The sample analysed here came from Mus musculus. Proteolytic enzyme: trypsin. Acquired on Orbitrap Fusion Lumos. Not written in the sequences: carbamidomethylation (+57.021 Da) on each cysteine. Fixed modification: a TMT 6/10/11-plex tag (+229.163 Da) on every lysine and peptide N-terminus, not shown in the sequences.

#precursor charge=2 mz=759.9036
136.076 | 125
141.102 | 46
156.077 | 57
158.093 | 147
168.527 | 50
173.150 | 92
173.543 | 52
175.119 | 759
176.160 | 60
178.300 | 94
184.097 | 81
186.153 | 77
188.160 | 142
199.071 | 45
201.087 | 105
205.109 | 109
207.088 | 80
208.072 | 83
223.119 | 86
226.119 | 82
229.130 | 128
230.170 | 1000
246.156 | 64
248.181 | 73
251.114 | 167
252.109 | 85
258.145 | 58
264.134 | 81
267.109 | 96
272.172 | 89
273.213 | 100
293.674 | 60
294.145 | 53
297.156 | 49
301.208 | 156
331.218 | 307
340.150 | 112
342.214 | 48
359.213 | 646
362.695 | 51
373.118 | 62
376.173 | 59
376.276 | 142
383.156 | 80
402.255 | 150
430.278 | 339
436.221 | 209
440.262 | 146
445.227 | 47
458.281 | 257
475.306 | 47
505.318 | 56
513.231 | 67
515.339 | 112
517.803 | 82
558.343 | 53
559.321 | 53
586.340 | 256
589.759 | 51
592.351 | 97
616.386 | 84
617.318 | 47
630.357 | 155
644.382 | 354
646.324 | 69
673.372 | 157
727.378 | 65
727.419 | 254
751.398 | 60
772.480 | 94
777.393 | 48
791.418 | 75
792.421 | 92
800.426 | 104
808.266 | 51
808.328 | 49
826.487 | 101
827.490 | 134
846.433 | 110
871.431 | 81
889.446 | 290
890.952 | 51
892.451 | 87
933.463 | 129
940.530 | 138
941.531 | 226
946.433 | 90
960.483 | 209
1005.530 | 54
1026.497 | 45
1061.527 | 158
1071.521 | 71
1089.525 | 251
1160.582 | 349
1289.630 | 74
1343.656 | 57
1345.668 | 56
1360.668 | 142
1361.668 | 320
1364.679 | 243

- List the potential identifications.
  EVQSSEAEALAR (near certain)

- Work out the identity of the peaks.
  y1 = 175.119; y2 = 246.156; y4 = 430.278; y5 = 559.321; y6 = 630.357; y8 = 846.433; y9 = 933.463; y10 = 1061.527; b1 = 359.213; b2 = 458.281; b3 = 586.340; b4 = 673.372; b6 = 889.446; b7 = 960.483; b8 = 1089.525; y1-NH3 = 158.093; y2-NH3 = 229.130; y3-NH3 = 342.214; b6-H2O = 871.431; b8-H2O = 1071.521; a1 = 331.218; a3 = 558.343; cleaved tag = 230.170

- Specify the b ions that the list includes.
  b1, b2, b3, b4, b6, b7 and b8.

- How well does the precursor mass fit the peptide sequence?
  The calculated value is m/z 759.9017, and the resulting error is +2.5 ppm.

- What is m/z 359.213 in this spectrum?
  m/z 359.213, ion b1, the first residue (E), charge 1+.